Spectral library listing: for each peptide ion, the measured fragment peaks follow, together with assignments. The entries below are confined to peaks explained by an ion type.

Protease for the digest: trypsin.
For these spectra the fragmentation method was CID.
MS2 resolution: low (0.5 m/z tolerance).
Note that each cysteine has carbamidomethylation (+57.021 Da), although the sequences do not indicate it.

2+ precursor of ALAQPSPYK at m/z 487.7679
    591.3 [9999] y5
    790.5 [4558] y7
    185.1 [1312] b2
    719.4 [1288] y6
    395.8 [1071] y7^2
    256.2 [831] b3
    157.2 [691] a2
    592.4 [627] y5+i
    702.4 [534] y6-NH3
    407.4 [478] y3
    791.4 [457] y7+i
    574.4 [433] y5-NH3
    568.3 [374] b6
    573.4 [319] y5-H2O
    147.2 [275] y1
    828.4 [272] b8
Confidence in the match: very likely, 95%

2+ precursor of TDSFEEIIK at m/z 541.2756
    865.5 [9999] y7
    631.4 [5258] y5
    866.5 [3913] y7+i
    778.4 [3144] y6
    217.0 [2524] b2
    847.5 [1546] y7-H2O
    632.4 [1286] y5+i
    373.3 [990] y3
    917.4 [961] b8-H2O
    804.4 [918] b7-H2O
    935.3 [792] b8
    260.2 [731] y2
    779.4 [680] y6+i
    189.1 [603] a2
    980.5 [559] y8
    286.2 [531] b3-H2O
    822.4 [461] b7
    691.3 [420] b6-H2O
    613.4 [388] y5-H2O
    805.4 [305] b7-H2O+i
    918.4 [300] b8-H2O+i
    374.3 [296] y3+i
    199.1 [280] b2-H2O
    936.4 [238] b8+i
    502.4 [214] y4
    355.3 [205] y3-H2O
    580.2 [199] b5
Confidence in the match: near certain, 99%

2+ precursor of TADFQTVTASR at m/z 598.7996
    634.4 [9999] y6
    434.3 [8661] y4
    762.5 [7133] y7
    1024.6 [5341] y9
    909.6 [3298] y8
    763.4 [2859] b7
    745.4 [2846] b7-H2O or y7-NH3
    288.2 [2495] b3
    435.3 [2262] b4
    635.5 [2256] y6+i
    1025.6 [2031] y9+i
    664.5 [1914] b6
    407.3 [1694] a4
    744.5 [1692] y7-H2O
    333.3 [1543] y3
    910.6 [1046] y8+i
    646.3 [1036] b6-H2O
    764.6 [906] b7+i
    417.2 [883] b4-H2O or y4-NH3
    262.2 [835] y2
    665.4 [643] b6+i
    846.6 [609] b8-H2O
    515.4 [583] y5-H2O
    892.5 [538] y8-NH3
    891.6 [529] y8-H2O
    616.4 [496] y6-H2O
    173.1 [467] b2
    917.4 [465] b9-H2O
    436.3 [407] b4+i
    864.5 [404] b8
    1022.6 [366] b10
Confidence in the match: near certain, 99%

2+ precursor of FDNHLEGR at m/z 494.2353
    363.4 [9999] y6^2
    361.3 [6005] y3
    232.2 [5751] y2
    611.3 [4145] y5
    756.3 [3217] b6
    306.3 [3110] y5^2
    599.3 [2071] a5
    627.3 [2020] b5
    263.1 [1858] b2
    235.1 [1639] a2
    725.4 [1598] y6
    612.3 [1368] y5+i
    420.8 [1222] y7^2
    514.2 [1178] b4
    362.3 [1012] y3+i
    628.3 [772] b5+i
    757.3 [757] b6+i
    726.3 [718] y6+i
    739.3 [707] b6-NH3
    840.4 [671] y7
    349.2 [657] a3
    708.3 [645] y6-NH3
    215.1 [602] y2-NH3
    609.3 [596] b5-H2O
    515.2 [496] b4+i
    738.4 [414] b6-H2O
    813.4 [406] b7
    175.1 [406] y1
    158.1 [374] y1-NH3
    823.4 [347] y7-NH3
    497.2 [345] b4-NH3
    841.4 [318] y7+i
Confidence in the match: near certain, 99%

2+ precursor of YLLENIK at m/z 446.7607
    616.4 [9999] y5
    249.2 [2464] a2
    277.2 [1356] b2
    617.3 [1089] y5+i
    503.3 [714] y4
    504.3 [114] y4+i
Confidence in the match: near certain, 99%